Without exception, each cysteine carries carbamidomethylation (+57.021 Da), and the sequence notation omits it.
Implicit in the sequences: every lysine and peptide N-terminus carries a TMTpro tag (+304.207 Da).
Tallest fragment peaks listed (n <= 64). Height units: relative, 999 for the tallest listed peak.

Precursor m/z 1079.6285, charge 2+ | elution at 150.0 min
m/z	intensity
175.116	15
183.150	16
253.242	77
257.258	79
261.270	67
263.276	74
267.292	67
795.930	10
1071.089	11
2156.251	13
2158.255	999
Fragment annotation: [(175.12, "y1"), (2158.26, "precursor")]
Peptide matches:
* NVGVVVVGFPATPIIESR 0.60
Precursor neutral mass: 2157.242 Da

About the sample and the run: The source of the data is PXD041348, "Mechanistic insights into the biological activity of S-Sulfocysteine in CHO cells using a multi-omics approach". In terms of species, the sample is from Cricetulus griseus. The protease used was trypsin. Acquired on timsTOF Pro.